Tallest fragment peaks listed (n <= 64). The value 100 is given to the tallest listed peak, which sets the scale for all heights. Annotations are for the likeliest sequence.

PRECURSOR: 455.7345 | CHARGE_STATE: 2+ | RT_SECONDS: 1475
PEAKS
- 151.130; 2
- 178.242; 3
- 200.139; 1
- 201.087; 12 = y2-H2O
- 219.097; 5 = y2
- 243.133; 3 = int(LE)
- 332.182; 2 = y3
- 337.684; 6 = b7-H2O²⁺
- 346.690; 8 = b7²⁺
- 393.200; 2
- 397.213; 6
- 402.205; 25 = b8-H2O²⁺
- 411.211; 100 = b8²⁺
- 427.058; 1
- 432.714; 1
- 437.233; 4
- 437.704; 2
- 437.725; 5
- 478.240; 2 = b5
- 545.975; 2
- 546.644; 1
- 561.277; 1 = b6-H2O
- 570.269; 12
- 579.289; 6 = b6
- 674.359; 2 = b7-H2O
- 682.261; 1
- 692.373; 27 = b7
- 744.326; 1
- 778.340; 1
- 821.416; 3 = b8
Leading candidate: THAPATLEA - firm
Modified residues: none
Precursor error: -1.3 ppm
Explained intensity: 81%
Cleavages seen: 4 of 8
Protein: Activator of 90 kDa heat shock protein ATPase homolog 1 (AHSA1, O95433)
Organism: Homo sapiens
Neutral mass: 909.454 Da
Stretches of unproven order: T1-A5

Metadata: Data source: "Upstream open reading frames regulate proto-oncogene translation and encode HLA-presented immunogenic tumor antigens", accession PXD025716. organism=Homo sapiens. HLA class I immunoaffinity purification with pan-HLA antibody W6/32 from CD34-enriched progenitor cells; peptides separated on 25 cm PepMap nano-LC column, 90 min gradient, Orbitrap Fusion Lumos, data-dependent top-speed CID, m/z 400–650. Conditions of this sample: material: CD34-enriched hematopoietic progenitor cells from mobilized blood; clinical group: benign (no hematological malignancy); extract: HLA class I peptides (W6/32 immunoaffinity); method: nano-LC-MS/MS, Orbitrap Fusion Lumos, CID, positive. The peptides were analyzed without enzymatic digestion. Which fragmentation method? CID.